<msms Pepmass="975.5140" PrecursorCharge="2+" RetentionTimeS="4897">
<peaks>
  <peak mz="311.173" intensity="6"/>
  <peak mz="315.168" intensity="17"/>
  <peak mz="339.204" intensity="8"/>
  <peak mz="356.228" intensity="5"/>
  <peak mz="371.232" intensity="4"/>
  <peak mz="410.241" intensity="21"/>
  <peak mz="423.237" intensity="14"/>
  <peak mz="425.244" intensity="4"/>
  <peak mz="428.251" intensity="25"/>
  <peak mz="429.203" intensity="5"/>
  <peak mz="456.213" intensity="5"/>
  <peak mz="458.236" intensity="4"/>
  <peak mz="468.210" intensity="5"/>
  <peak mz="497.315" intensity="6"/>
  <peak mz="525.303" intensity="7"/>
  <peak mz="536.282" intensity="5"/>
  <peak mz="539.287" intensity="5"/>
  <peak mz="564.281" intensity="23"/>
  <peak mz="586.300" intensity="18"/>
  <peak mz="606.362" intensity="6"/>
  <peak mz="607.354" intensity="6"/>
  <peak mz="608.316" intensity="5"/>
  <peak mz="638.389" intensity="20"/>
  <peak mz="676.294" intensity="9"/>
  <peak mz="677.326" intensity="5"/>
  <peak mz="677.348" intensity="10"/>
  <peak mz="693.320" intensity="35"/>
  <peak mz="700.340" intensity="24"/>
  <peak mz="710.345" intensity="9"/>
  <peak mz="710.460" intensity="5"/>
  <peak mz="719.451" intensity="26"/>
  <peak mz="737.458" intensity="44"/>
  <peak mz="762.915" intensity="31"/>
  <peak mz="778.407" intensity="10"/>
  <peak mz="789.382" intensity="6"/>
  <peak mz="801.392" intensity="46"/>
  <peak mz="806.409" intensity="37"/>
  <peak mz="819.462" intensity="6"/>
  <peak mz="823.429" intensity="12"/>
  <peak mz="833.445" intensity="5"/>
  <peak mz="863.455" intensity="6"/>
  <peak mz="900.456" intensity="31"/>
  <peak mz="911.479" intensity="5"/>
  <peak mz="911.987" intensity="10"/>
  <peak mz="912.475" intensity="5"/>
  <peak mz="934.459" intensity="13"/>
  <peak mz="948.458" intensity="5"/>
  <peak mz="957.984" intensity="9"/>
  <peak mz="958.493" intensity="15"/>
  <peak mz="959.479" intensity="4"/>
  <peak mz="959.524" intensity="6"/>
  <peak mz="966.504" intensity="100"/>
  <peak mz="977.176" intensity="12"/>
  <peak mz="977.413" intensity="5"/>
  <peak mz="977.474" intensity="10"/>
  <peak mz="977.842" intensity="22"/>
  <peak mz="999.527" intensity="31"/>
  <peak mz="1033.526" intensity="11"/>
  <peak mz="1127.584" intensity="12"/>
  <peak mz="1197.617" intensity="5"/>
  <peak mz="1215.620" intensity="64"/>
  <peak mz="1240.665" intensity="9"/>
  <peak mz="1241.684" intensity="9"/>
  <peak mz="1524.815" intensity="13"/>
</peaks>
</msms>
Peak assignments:
423.237	y3 +FTR
586.300	y4 +Y
700.340	y5 +N
801.392	y6 +T
900.456	y7 +V
999.527	y8 +V
1127.584	y9 +Q
1240.665	y10 +L
806.409	y13 2+ +NQE
911.479	y15 2+ +PI
339.204	b3 +QPI
710.345	b6 +NQE
823.429	b7 +L
564.281	b5-NH3
693.320	b6-NH3
934.459	b8-NH3
1033.526	b9-NH3
966.504	p-H2O 2+
315.168	int(VTN)
428.251	int(QVVT)
911.987	y15 2+ isotope
Peptide: QPINQELQVVTNYFTR
How sure: 0.99
Chemical formula: C87H136N24O27
Calculated monoisotopic mass: 1949.0007 Da
Mass error: +6.5 ppm
Backbone bonds with an ion: 10 of 15
Neutral mass: 1949.013 Da
Residues whose order the peaks leave open: P2-I3, N4-E6, F14-R16

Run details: In terms of species, the sample is from Adineta vaga. Cleavage enzyme: trypsin. Analysis was carried out on timsTOF Pro.